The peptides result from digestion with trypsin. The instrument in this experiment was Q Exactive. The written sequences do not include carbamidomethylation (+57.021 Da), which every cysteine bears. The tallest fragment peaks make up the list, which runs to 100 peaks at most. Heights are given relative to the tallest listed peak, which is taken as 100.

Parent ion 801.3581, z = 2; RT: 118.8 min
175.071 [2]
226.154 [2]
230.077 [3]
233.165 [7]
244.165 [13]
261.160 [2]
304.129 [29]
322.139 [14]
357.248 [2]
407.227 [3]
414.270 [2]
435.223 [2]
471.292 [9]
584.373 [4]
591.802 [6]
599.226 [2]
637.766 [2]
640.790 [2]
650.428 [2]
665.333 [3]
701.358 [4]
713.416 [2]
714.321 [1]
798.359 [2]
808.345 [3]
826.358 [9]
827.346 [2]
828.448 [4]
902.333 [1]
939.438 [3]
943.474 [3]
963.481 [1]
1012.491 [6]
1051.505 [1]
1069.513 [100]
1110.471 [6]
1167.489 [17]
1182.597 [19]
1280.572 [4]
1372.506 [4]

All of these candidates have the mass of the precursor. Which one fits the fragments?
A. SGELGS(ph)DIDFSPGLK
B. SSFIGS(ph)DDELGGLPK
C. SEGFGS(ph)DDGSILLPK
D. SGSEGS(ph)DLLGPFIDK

Option B: SSFIGS(ph)DDELGGLPK. The counts of b and y ions that match are 1 for A, 16 for B, 2 for C and 0 for D.

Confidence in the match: firm, 99%
Ions assigned: 175.07 -> b2 | 226.15 -> y2-H2O | 233.17 -> int. FI-CO | 244.17 -> y2 | 261.16 -> int. FI | 304.13 -> b3-H2O | 322.14 -> b3 | 357.25 -> y3 | 407.23 -> a4 | 414.27 -> y4 | 435.22 -> b4 | 471.29 -> y5 | 584.37 -> y6 | 591.80 -> y12-H3PO4²⁺ | 640.79 -> y12²⁺ | 665.33 -> y13-H3PO4²⁺ | 713.42 -> y7 | 714.32 -> y13²⁺ | 828.45 -> y8 | 943.47 -> y9 | 1012.49 -> y10-H3PO4 | 1069.51 -> y11-H3PO4 | 1110.47 -> y10 | 1167.49 -> y11 | 1182.60 -> y12-H3PO4 | 1280.57 -> y12